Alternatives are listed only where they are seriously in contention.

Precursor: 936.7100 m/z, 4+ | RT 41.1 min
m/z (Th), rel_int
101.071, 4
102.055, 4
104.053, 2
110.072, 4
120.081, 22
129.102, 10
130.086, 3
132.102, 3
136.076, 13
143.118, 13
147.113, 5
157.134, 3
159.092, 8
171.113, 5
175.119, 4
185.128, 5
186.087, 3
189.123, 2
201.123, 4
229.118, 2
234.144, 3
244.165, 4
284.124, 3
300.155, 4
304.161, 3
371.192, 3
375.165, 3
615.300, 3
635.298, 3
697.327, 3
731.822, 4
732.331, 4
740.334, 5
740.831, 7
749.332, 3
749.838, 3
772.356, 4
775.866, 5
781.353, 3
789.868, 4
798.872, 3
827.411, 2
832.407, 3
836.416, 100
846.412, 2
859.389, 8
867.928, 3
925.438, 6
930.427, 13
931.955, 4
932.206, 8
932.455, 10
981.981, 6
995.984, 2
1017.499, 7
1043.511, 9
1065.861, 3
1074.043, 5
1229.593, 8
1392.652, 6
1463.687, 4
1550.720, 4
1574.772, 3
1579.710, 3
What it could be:
#1 QGSFQGGFRSTQDTVIALDALSAYWIASHTTEER as its M+1 isotope, very likely
Mods: none
Monoisotopic mass: 3741.8023 Da
Explained intensity: 58%
Backbone bonds with an ion: 20 of 33
Residues the ladder does not order: Q1-G2, S3-Q5, G6-T14, T30-E32
What each peak is: y1 at 175.119 | y2 at 304.161 | y5 at 635.298 | y6 at 772.356 | y7 at 859.389 | y8 at 930.427 | y9 at 1043.511 | y10 at 1229.593 | y10 2+ at 615.300 | y11 at 1392.652 | y12 at 1463.687 | y13 at 1550.720 | y13 2+ at 775.866 | y14 2+ at 832.407 | y15 2+ at 867.928 | y16 2+ at 925.438 | y17 2+ at 981.981 | y18 2+ at 1017.499 | y19 2+ at 1074.043 | y29 3+ at 1065.861 | b2 at 186.087 | b14 2+ at 749.332 | b15 2+ at 798.872 | b14-H2O 2+ at 740.334 | b14-NH3 2+ at 740.831 | b15-NH3 at 1579.710 | b15-H2O 2+ at 789.868 | b16-H2O 2+ at 846.412 | b19-H2O 2+ at 995.984 | a1 at 101.071 | prec-H2O 4+ at 931.955 | prec-NH3 4+ at 932.206 | internal-IA-CO at 157.134 | internal-IA at 185.128 | internal-TV at 201.123 | internal-LD at 229.118 | internal-ALD at 300.155 | internal-ALDA at 371.192 | E immonium at 102.055 | H immonium at 110.072 | F immonium at 120.081 | Y immonium at 136.076 | W immonium at 159.092 | b14 2+ isotope at 749.838 | prec-NH3 4+ isotope at 932.455

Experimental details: Sample from Homo sapiens. Sample conditions: material: blood plasma; clinical group: obesity; extract: undepleted plasma digest. The protein sample was treated with trypsin for digestion. Fragmentation mode: HCD.